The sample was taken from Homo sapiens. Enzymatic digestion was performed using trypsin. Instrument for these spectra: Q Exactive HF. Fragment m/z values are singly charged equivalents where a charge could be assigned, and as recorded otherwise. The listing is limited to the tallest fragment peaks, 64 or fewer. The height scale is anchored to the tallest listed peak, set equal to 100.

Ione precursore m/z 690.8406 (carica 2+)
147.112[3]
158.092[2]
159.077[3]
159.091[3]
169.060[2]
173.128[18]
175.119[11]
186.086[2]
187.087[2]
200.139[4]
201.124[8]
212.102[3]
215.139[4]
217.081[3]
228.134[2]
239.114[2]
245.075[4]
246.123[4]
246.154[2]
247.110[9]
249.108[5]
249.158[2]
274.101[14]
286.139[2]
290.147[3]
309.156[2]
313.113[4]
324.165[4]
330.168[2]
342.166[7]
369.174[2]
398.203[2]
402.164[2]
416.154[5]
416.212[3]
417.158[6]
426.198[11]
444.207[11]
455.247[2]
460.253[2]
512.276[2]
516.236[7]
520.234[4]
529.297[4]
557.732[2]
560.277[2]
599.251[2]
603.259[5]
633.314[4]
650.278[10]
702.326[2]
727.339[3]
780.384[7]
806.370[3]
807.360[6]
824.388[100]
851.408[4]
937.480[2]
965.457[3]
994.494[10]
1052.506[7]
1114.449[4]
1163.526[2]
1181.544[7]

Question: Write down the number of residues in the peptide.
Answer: It contains 13 residues.

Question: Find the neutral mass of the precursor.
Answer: By the relation M = (m/z − 1.00728) × 2, M is 1379.667 Da.

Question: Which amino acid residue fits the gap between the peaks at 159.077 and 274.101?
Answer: The gap is 115.024, which matches aspartate (D), residue mass 115.027.

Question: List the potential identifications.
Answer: TGDLGIPPNPEDR, probability 0.99

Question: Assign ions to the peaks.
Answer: y1-NH3 at 158.092; b2 at 159.077; y1 at 175.119; int PN at 212.102; int ED-CO at 217.081; int ED at 245.075; b3 at 274.101; int GDL at 286.139; y2 at 290.147; int PPN at 309.156; b4-H2O at 369.174; y3-NH3 at 402.164; a5 at 416.212; b5-H2O at 426.198; b5 at 444.207; y4 at 516.236; int PPNPED at 650.278; y6 at 727.339; y7-H2O at 806.370; y7-NH3 at 807.360; y7 at 824.388; y8 at 937.480; y9 at 994.494

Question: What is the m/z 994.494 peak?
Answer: The signal at m/z 994.494 corresponds to y9, namely the last 9 residues (GIPPNPEDR), charge 1+.